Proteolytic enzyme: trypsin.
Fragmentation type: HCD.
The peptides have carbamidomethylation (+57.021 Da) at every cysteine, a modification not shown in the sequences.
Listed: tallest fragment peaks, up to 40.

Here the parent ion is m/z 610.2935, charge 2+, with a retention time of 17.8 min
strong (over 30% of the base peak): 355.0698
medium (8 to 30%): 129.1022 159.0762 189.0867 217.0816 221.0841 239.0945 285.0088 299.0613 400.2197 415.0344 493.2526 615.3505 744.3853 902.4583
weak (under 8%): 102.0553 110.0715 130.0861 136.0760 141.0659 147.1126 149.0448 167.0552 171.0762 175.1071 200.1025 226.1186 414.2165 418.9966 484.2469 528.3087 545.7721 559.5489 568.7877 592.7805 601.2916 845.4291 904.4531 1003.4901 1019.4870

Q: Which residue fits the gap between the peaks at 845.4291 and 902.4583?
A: The residue mass of glycine (G) is 57.0215, which matches the gap of 57.0292.

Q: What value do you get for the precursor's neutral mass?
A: With 1.00728 as the proton mass, (m/z − 1.00728) × 2 = 1218.572 Da.

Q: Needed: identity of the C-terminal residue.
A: Valine [V].

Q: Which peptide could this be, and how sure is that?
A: TDTGTESKPQGV [confident]

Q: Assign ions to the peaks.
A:
* 217.08 = b2
* 400.22 = y4
* 493.25 = y10-H2O++
* 744.39 = y7
* 902.46 = y9
* 615.35 = y6
* 189.09 = a2
* 601.29 = precursor-H2O++
* 845.43 = y8
* 1003.49 = y10
* 528.31 = y5
* 102.06 = imm. E
* 175.11 = y2
* 414.22 = y8-H2O++

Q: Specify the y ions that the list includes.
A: y2, y4, y5, y6, y7, y8, y9 and y10.

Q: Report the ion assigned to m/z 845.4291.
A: The identity of the m/z 845.4291 peak is y8: the last 8 residues (TESKPQGV), charge 1+.

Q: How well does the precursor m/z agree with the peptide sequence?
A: Theoretical m/z 610.2937; mass error -0.3 ppm.